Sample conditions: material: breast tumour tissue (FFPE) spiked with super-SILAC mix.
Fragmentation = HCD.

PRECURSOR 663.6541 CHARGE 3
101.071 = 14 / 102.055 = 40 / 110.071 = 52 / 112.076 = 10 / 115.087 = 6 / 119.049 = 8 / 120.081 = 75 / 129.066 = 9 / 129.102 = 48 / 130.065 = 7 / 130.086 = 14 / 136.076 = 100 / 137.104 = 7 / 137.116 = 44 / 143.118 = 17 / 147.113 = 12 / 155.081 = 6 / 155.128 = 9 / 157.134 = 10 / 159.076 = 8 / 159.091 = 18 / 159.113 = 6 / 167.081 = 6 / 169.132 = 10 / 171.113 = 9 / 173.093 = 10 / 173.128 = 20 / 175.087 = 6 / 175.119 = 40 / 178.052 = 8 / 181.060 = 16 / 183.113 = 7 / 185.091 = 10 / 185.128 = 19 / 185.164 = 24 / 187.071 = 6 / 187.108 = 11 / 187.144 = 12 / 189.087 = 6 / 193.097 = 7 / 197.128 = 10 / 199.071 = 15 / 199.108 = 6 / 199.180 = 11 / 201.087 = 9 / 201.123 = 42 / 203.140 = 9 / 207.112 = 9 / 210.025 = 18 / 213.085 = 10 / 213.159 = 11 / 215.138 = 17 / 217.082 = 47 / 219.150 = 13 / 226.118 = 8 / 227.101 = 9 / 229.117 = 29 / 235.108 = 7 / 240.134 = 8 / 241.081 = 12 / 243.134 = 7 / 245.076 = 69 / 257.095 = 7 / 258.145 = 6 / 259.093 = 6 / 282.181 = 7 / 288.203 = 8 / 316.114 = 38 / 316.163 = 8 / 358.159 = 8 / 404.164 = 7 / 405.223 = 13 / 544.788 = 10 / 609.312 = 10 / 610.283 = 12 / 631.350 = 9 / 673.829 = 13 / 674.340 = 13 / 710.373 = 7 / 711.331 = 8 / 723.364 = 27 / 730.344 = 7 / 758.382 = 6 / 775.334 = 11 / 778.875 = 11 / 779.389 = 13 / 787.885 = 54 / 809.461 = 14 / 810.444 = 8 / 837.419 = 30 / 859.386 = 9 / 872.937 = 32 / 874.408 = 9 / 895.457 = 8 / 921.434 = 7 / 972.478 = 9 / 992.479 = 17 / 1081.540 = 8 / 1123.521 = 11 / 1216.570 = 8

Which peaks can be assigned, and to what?
175.12: y1, 544.79: y9(2+), 609.31: y10(2+), 673.83: y11(2+), 723.36: y12(2+), 787.89: y13(2+), 837.42: y14(2+), 872.94: y15(2+), 245.08: b2, 316.11: b3, 730.34: y6-17, 859.39: y7-17, 972.48: y8-17, 778.88: y13-18(2+), 217.08: a2, 358.16: internal EVE, 102.06: imm(E)

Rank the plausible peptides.
DEAVEVEEVIEESRAER (0.99)

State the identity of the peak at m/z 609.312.
The m/z 609.312 peak is y10(2+), meaning the last 10 residues (EVIEESRAER), charge 2+.

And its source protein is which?
Caveolae-associated protein 1 (CAVIN1, Q6NZI2), residues 204 to 220.